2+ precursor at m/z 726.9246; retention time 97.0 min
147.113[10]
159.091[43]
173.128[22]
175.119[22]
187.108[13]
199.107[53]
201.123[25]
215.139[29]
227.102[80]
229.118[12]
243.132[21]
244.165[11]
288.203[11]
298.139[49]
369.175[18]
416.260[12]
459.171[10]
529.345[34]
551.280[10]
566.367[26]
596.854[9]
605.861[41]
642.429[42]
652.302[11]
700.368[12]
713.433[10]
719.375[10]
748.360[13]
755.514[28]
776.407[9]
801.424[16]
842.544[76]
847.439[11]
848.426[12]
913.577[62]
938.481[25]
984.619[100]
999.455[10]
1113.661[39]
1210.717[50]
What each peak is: y1 (175.119), y2 (288.203), y3 (416.260), y4 (529.345), y5 (642.429), y6 (755.514), y7 (842.544), y8 (913.577), y9 (984.619), y10 (1113.661), y11 (1210.717), y11^2+ (605.861), b2 (243.132), y11-H2O^2+ (596.854), a2 (215.139), internal SL-CO (173.128), internal EP-CO (199.107), internal SL (201.123), internal EP (227.102), internal PEA (298.139), internal PEAA (369.175)
Leading candidate: LEPEAASLLLQLR
Assignment confidence: very high
Chemical formula: C65H113N17O20; Calculated mass: 1451.8348 Da; Error: -0.1 ppm; Cleavages seen: 11 of 12; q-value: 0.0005; From protein: 3'-5' RNA helicase YTHDC2 (Ythdc2, A0A8I5ZKH1); Location: 1119-1131; Measured neutral mass: 1451.835 Da; Order not shown by the fragments: L1-E2

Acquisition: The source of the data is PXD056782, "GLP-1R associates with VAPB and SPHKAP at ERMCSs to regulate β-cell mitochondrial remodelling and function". Sample species: Rattus norvegicus. The study asks how the activated GLP-1 receptor in pancreatic beta cells links to mitochondrial remodelling. Anti-FLAG co-immunoprecipitates from rat INS-1 832/3 cells stably expressing SNAP/FLAG-tagged human GLP-1R were analysed by label-free LC-MS/MS to define receptor interactors under vehicle versus brief agonist stimulation. Sample conditions: material: beta cell line (insulinoma cells); extract: anti-FLAG co-immunoprecipitate, on-bead tryptic digest. The digestion used trypsin. The spectra come from Q Exactive, and fragmentation was by HCD.